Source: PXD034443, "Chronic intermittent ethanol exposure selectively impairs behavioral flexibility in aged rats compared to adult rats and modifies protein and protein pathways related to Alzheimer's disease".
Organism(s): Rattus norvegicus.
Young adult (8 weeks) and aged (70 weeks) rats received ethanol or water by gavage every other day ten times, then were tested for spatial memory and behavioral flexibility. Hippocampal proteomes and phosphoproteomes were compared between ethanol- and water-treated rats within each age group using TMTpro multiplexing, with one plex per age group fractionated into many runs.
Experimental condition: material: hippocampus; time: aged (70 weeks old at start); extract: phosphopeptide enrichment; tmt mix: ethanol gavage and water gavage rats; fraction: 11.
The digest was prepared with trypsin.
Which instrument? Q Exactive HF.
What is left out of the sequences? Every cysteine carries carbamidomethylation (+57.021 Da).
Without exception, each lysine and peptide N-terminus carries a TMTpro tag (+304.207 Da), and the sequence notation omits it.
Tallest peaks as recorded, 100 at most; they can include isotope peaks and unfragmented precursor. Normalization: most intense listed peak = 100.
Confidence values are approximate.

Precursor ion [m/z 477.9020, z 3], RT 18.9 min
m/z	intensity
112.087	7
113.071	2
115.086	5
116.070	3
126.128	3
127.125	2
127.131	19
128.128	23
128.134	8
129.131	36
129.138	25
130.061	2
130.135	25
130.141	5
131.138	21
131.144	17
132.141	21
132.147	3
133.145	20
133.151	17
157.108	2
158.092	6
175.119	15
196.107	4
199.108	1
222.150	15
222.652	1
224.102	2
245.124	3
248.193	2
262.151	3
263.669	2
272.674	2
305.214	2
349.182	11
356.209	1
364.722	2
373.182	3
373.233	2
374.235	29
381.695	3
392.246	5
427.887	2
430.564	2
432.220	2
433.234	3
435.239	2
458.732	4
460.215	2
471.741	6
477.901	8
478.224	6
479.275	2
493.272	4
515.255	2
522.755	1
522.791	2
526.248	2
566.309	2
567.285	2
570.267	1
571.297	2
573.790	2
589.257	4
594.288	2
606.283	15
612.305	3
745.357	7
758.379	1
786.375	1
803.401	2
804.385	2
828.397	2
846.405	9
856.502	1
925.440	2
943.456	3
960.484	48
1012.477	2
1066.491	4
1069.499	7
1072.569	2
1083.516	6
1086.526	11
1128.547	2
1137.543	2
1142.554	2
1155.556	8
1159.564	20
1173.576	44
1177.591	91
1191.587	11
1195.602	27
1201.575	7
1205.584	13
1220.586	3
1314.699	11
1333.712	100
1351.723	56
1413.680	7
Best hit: S[Phospho]PTRQESSR
Posterior probability: 98%
Mass error: +0.1 ppm | Share of listed intensity explained: 44% | Bond coverage: 7 of 8 | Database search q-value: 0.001 | From protein: Serine/arginine repetitive matrix 2 (Srrm2, A0A8I6A2Y2) | Species: Rattus norvegicus
Fragment annotation:
y8: 960.484
reporter: 129.131
reporter: 129.138
reporter: 130.135
reporter: 128.128
reporter: 132.141
reporter: 131.138
reporter: 133.145
reporter: 127.131
reporter: 131.144
reporter: 133.151
y1: 175.119
y5: 606.283
y3: 349.182
y7-NH3: 846.405
reporter: 128.134
p^3+: 477.901
immonium R-NH3: 112.087
y6-NH3: 745.357
y1-NH3: 158.092
y8-H2O^2+: 471.741
b6: 1083.516
reporter: 130.141
b6-NH3: 1066.491
y5-NH3: 589.257
b6-H3PO4^2+: 493.272
reporter: 126.128
y8-NH3: 943.456
reporter: 132.147
y2-NH3: 245.124
y2: 262.151
y6^2+: 381.695
int PTRQE: 612.305
y6-NH3^2+: 373.182
b4-H3PO4^2+: 364.722
int TRQE: 515.255
tag ion: 305.214
y1-H2O: 157.108
reporter: 127.125
b7-H3PO4: 1072.569
y4-H2O: 460.215
y7^2+: 432.220
b5-H3PO4: 856.502